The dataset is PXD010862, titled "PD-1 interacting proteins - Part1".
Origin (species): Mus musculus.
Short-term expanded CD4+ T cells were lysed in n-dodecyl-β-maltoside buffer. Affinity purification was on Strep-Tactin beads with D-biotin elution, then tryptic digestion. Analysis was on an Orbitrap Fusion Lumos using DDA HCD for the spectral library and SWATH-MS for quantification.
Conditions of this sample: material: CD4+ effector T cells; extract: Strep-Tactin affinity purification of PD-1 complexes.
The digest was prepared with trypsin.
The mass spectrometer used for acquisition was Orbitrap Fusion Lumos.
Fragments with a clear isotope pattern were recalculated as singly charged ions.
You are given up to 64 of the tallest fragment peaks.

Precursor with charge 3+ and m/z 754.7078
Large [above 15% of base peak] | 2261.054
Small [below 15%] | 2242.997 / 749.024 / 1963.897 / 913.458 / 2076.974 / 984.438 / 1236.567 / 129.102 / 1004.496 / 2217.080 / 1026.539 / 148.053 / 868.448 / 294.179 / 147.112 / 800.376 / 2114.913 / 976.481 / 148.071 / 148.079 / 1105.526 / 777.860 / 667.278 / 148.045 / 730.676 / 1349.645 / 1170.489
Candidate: (+57.02)-KLEEDQIIMEDQNC(+57.02)KLAK, 15%; K(+57.02)LEEDQIIMEDQNC(+57.02)KLAK, 10%; KLE(+57.02)EDQIIMEDQNC(+57.02)KLAK, 5%; KLEE(+57.02)DQIIMEDQNC(+57.02)KLAK, 5%
Observed mass: 2261.102 Da
Ion assignments (top candidate): 129.102 y1-H2O, 147.112 y1, 749.024 precursor-NH3 3+, 800.376 b6, 913.458 b7, 976.481 y8, 1026.539 b8, 1105.526 y9, 1236.567 y10, 1349.645 y11, 1963.897 y16, 2076.974 y17